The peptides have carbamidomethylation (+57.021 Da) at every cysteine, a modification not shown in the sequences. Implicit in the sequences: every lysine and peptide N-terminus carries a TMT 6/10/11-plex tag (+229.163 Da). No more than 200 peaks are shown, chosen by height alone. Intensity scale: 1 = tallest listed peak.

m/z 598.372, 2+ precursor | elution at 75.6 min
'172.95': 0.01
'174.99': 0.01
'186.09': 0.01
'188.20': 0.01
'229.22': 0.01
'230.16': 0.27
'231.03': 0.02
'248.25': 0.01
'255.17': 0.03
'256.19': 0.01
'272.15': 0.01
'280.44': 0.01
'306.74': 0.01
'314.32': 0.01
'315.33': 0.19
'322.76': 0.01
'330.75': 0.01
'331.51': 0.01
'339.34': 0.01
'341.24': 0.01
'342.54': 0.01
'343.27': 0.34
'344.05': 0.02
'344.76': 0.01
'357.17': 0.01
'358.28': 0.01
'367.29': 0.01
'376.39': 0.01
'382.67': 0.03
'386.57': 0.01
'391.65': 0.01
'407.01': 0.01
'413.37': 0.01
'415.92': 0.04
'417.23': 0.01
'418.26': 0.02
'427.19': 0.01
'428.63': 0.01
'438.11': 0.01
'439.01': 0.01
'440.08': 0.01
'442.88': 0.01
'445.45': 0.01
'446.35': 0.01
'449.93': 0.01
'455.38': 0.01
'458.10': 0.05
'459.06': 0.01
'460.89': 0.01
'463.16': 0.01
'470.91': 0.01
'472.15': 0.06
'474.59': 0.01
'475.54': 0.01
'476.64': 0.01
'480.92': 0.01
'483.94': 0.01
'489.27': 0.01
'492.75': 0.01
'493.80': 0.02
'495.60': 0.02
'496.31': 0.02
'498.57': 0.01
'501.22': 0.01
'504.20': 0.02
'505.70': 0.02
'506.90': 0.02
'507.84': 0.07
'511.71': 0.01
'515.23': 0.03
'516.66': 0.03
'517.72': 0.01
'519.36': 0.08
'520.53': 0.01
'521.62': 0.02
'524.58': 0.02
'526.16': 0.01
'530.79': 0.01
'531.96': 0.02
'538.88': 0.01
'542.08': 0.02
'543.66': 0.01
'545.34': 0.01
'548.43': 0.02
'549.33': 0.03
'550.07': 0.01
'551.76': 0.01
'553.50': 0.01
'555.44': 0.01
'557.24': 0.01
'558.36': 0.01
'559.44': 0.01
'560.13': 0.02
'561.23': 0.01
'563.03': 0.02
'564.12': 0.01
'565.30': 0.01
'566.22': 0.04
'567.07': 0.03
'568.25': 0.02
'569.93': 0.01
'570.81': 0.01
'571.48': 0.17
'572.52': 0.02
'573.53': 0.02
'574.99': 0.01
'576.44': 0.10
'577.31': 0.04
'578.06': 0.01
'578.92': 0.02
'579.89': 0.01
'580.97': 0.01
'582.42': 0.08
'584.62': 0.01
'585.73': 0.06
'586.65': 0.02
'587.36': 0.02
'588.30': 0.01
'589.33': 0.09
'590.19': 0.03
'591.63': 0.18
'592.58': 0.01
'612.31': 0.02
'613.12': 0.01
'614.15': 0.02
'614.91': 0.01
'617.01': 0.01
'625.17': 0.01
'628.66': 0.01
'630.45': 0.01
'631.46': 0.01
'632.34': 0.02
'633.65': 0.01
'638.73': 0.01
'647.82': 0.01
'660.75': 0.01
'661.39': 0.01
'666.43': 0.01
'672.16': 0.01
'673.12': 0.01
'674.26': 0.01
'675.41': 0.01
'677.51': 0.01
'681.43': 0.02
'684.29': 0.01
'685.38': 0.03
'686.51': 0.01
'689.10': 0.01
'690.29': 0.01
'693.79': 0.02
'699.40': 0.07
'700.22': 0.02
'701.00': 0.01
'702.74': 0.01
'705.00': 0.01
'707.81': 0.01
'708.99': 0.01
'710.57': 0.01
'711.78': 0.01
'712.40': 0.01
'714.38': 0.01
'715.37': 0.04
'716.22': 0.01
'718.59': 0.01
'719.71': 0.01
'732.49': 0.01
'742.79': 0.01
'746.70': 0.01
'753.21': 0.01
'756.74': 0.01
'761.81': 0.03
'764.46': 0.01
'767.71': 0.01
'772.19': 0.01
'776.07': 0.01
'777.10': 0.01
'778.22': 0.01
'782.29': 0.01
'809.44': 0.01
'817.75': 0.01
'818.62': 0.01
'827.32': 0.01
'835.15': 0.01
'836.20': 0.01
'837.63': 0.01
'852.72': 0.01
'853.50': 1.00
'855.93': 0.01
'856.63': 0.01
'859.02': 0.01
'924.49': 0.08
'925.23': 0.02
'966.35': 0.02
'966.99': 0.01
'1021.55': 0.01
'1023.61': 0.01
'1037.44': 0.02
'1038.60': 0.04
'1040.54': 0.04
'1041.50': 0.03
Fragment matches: 515.23 [y5]; 685.38 [y7]; 853.50 [y9]; 582.42 [b4]; 924.49 [b8]; 255.17 [y2-NH3]; 315.33 [a1]; 343.27 [y3 or b1]; 589.33 [precursor-H2O 2+]; 686.51 [y7 isotope]
Rank 1: IPAAVTAAPR
Probability: 99%
PTMs: only the fixed ones
Chemical formula: C51[13C]4H95N14[15N]O14
Share of listed intensity explained: 36%
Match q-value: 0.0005
Organism: Paratrimastix pyriformis
Stretches of unproven order: P2-A3, T6-A8, P9-R10

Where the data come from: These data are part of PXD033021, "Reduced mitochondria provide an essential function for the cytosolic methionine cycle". Species of origin: Paratrimastix pyriformis. Experimental condition: material: cells; tmt channels: differential centrifugation subcellular fractions (LOPIT). The peptides result from digestion with trypsin. Recorded with CID fragmentation (instrument: Orbitrap Fusion). Low-resolution MS/MS; allow 0.5 m/z on fragment masses.